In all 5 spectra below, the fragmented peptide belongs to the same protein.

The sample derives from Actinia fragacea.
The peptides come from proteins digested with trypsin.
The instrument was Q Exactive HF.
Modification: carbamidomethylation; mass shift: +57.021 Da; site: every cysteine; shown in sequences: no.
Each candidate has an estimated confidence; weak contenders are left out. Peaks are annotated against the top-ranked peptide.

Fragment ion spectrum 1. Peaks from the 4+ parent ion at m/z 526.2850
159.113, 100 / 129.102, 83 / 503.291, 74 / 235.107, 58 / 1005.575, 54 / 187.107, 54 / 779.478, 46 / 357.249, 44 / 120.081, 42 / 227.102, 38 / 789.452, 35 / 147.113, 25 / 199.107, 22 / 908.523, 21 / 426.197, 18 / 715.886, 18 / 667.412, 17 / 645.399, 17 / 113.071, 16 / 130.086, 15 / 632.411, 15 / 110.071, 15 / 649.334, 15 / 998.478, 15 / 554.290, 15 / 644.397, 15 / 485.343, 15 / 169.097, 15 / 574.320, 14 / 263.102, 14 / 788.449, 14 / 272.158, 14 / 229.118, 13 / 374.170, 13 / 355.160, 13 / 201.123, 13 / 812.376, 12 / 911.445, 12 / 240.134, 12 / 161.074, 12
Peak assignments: 147.113: y1 | 357.249: y3 | 485.343: y4 | 632.411: y5 | 779.478: y6 | 908.523: y7 | 1005.575: y8 | 503.291: y8²⁺ | 715.886: y13²⁺ | 187.107: b2 | 129.102: y1-H2O | 130.086: y1-NH3 | 169.097: b2-H2O | 159.113: a2 | 199.107: int PE-CO | 201.123: int VE-CO | 227.102: int PE | 229.118: int VE | 240.134: int AAP | 355.160: int PEGA | 374.170: int PEF | 426.197: int PEGAA | 649.334: int PEFFK | 120.081: Imm-F
Peptide call: VSVEEKPEGAAPEFFKPLK
Estimated confidence: near certain, 99%
Alternative assignments: none close

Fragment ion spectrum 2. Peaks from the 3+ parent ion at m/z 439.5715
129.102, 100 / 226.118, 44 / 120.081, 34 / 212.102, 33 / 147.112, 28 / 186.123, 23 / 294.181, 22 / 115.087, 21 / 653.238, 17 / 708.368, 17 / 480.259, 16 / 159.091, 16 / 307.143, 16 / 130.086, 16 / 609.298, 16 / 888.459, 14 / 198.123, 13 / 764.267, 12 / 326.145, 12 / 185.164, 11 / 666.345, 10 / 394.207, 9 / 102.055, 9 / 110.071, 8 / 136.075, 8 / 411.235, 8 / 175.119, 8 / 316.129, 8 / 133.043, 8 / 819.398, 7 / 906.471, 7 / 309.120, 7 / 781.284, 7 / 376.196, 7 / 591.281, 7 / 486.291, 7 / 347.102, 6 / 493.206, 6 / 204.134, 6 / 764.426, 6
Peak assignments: 147.112: y1 | 294.181: y2 | 480.259: y3 | 609.298: y4 | 708.368: y5 | 906.471: y7 | 186.123: b2 | 411.235: b4 | 129.102: y1-H2O | 130.086: y1-NH3 | 888.459: y7-H2O | 394.207: b4-NH3 | 102.055: Imm-E | 120.081: Imm-F | 159.091: Imm-W
Peptide call: GKPQPTVEWFK
Estimated confidence: near certain, 99%
Alternative assignments: none close

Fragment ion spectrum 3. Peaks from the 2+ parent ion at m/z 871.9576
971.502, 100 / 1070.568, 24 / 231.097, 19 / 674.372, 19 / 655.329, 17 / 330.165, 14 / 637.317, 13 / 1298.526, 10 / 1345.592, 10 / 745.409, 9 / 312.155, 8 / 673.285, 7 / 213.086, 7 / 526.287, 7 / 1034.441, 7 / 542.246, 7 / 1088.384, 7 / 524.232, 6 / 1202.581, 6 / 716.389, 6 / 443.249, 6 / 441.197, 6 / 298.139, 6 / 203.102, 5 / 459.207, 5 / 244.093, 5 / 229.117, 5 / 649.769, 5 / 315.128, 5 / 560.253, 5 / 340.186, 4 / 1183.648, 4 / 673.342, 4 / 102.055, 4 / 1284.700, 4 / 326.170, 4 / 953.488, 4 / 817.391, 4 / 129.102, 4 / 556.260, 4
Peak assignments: 674.372: y6 | 745.409: y7 | 971.502: y9 | 1070.568: y10 | 1183.648: y11 | 1284.700: y12 | 231.097: b2 | 330.165: b3 | 459.207: b4 | 560.253: b5 | 673.342: b6 | 129.102: y1-H2O | 953.488: y9-H2O | 213.086: b2-H2O | 312.155: b3-H2O | 441.197: b4-H2O | 542.246: b5-H2O | 655.329: b6-H2O | 203.102: a2 | 229.117: int EV | 298.139: int PEA | 326.170: int VPE | 340.186: int PEI | 443.249: int VETL | 524.232: int PEAPE | 637.317: int PEAPEI | 102.055: Imm-E
Peptide call: TEVETLVPEAPEITSK
Estimated confidence: near certain, 99%
Alternative assignments: none close

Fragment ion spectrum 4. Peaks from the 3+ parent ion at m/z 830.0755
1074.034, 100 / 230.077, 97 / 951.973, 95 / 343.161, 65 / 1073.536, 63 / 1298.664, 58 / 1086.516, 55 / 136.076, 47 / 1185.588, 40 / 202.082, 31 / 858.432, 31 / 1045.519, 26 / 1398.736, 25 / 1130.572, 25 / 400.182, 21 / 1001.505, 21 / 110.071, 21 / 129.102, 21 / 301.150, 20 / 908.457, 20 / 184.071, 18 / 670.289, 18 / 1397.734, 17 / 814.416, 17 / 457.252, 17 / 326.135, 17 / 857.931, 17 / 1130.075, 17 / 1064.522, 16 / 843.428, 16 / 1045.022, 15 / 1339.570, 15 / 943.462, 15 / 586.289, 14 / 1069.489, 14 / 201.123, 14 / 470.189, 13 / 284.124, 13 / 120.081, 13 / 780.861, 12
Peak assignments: 457.252: y5 | 843.428: y8 | 1086.516: y10 | 1185.588: y11 | 1298.664: y12 | 1397.734: y13 | 814.416: y15²⁺ | 857.931: y16²⁺ | 908.457: y17²⁺ | 1001.505: y19²⁺ | 1045.022: y20²⁺ | 1073.536: y21²⁺ | 1130.075: y22²⁺ | 230.077: b2 | 343.161: b3 | 400.182: b4 | 951.973: b18²⁺ | 1069.489: y10-NH3 | 1064.522: y21-H2O²⁺ | 326.135: b3-NH3 | 470.189: b5-NH3 | 943.462: b18-NH3²⁺ | 202.082: a2 | 858.432: y16²⁺ M+1 | 1045.519: y20²⁺ M+1 | 1074.034: y21²⁺ M+1 | 1130.572: y22²⁺ M+1 | 1398.736: y13 M+1
Peptide call: NDLGSVSTSTEVLVNEKEEGAGPR
Estimated confidence: near certain, 99%
Alternative assignments: none close

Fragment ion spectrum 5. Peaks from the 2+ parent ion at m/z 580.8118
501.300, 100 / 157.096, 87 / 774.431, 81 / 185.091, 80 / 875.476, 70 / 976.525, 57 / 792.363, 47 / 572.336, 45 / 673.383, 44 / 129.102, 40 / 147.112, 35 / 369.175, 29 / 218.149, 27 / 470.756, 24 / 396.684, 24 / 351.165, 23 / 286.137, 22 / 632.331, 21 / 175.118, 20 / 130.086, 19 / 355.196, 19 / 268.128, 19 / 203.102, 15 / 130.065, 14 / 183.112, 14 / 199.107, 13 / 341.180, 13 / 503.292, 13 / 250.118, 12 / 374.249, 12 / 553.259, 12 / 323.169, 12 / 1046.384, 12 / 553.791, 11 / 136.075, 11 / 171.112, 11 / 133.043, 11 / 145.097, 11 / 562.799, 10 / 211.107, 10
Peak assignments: 147.112: y1 | 218.149: y2 | 501.300: y5 | 572.336: y6 | 673.383: y7 | 774.431: y8 | 875.476: y9 | 976.525: y10 | 185.091: b2 | 286.137: b3 | 129.102: y1-H2O | 130.086: y1-NH3 | 268.128: b3-H2O | 369.175: b4-H2O | 157.096: a2 | 171.112: int VA | 199.107: int PT | 203.102: int TT | 355.196: int APSV
Peptide call: SPTTTTAPSVAK
Estimated confidence: near certain, 99%
Alternative assignments: none close

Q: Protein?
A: Titin-like isoform X3 (LOC116288075, A0A6P8HDK5, Actinia tenebrosa).